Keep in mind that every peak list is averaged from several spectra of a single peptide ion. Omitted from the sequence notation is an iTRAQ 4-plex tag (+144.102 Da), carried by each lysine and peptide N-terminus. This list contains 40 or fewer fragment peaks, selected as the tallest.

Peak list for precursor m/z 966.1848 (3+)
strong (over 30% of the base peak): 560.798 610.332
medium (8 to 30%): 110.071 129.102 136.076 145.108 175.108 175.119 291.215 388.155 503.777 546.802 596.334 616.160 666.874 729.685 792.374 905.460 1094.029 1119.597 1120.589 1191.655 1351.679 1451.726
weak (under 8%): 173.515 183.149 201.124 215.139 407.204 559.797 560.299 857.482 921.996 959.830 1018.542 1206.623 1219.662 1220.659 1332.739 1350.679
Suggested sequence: YRDSLINNVIITGSSTLLNNFNQR (99%)
PTMs: only the fixed ones; Calculated mass: 2895.5325 Da; Explained intensity: 72%; Backbone bonds with an ion: 12 of 23
Matched peaks:
| m/z | ion |
|---|---|
| 136.076 | immonium Y |
| 145.108 | whole tag |
| 175.119 | y1+ |
| 201.124 | SL internal |
| 215.139 | IT internal |
| 503.777 | b7++ |
| 560.299 | y9++ |
| 560.798 | b8++ |
| 610.332 | b9++ |
| 666.874 | b10++ |
| 792.374 | y6+ |
| 905.460 | y7+ |
| 1018.542 | y8+ |
| 1119.597 | y9+ |
| 1120.589 | b8+ |
| 1191.655 | a9+ |
| 1206.623 | y10+ |
| 1219.662 | b9+ |
| 1220.659 | b9+ iso1 |
| 1332.739 | b10+ |
| 1350.679 | y12+ |
| 1351.679 | y12+ iso1 |
| 1451.726 | y13+ |

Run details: The sample was taken from Plasmodium falciparum. Note that fragmentation was by HCD.